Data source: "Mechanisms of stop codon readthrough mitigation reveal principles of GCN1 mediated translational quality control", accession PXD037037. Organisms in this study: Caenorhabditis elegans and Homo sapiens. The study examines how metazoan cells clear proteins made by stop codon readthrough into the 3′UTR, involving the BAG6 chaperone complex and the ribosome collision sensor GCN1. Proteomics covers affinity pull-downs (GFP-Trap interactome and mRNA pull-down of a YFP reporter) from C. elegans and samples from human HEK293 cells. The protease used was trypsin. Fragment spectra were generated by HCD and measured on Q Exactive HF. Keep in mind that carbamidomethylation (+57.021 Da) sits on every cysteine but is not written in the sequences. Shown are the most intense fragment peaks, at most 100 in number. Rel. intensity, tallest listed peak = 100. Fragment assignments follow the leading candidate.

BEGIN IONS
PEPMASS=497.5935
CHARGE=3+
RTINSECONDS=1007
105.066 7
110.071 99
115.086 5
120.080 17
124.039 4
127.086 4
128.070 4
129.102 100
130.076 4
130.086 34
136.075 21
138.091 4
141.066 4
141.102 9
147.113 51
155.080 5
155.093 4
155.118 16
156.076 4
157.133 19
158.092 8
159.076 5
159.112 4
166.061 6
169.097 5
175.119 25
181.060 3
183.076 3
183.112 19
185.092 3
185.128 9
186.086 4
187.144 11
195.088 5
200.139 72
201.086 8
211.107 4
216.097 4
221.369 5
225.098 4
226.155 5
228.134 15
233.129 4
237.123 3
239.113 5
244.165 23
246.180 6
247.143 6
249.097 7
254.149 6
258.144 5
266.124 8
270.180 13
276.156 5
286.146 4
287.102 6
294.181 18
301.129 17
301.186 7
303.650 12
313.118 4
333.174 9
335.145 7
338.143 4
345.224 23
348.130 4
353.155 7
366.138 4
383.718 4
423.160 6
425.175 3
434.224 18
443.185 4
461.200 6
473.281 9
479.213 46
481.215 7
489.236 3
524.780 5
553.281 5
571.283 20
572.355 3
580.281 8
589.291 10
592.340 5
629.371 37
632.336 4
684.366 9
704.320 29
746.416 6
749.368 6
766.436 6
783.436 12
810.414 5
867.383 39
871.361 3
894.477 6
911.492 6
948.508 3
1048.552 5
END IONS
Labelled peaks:
y1-H2O: 129.102
immonium H: 110.071
a2: 200.139
y1: 147.113
y1-NH3: 130.086
y5: 571.283
y4: 434.224
b2: 228.134
y7: 783.436
y3: 333.174
y6: 684.366
b5: 580.281
int(SQH): 353.155
int(SQH-H2O): 335.145
int(SQHQ): 481.215
y8: 911.492
y2-H2O: 258.144
y9++: 524.780
y2: 276.156
y9: 1048.552
y5++: 286.146
b2-NH3: 211.107
int(HTGE): 425.175
Best candidate: NLSQHQVIHTGEK (99%)
Monoisotopic mass: 1489.7637 Da
Error: -3.4 ppm
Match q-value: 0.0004
Species: Homo sapiens
Neutral mass: 1489.759 Da